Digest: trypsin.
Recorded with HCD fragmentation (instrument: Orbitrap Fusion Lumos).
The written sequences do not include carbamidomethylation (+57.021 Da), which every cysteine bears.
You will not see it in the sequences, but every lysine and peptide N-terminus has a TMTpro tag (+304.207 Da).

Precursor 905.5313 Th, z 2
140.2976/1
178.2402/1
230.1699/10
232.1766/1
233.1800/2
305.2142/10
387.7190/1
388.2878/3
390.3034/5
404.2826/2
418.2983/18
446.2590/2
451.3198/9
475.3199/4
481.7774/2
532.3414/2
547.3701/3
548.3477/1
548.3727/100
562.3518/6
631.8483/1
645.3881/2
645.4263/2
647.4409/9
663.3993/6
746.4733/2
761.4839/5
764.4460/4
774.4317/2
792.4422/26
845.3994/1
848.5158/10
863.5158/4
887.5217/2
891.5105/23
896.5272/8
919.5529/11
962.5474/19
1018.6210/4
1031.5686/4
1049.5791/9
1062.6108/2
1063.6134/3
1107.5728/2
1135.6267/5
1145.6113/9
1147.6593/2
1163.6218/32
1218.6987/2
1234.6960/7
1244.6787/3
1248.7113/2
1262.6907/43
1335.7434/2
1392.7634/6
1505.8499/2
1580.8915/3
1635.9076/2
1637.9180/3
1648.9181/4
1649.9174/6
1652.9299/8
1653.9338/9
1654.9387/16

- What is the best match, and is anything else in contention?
  LGSTEVASNVPK - almost certain

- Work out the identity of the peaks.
  305.2142 = whole tag, 390.3034 = a1, 418.2983 = b1, 451.3198 = y1, 475.3199 = b2, 548.3727 = y2, 562.3518 = b3, 645.3881 = b4-H2O, 647.4409 = y3, 663.3993 = b4, 761.4839 = y4, 764.4460 = a5, 774.4317 = b5-H2O, 792.4422 = b5, 848.5158 = y5, 863.5158 = a6, 891.5105 = b6, 896.5272 = prec-H2O^2+, 919.5529 = y6, 962.5474 = b7, 1018.6210 = y7, 1031.5686 = b8-H2O, 1049.5791 = b8, 1135.6267 = a9, 1145.6113 = b9-H2O, 1147.6593 = y8, 1163.6218 = b9, 1234.6960 = a10, 1244.6787 = b10-H2O, 1248.7113 = y9, 1262.6907 = b10, 1335.7434 = y10, 1392.7634 = y11

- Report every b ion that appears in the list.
  b1, b2, b3, b4, b5, b6, b7, b8, b9 and b10.

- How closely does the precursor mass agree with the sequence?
  Calc. m/z 905.5319, error -0.7 ppm.

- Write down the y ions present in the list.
  y1, y2, y3, y4, y5, y6, y7, y8, y9, y10 and y11.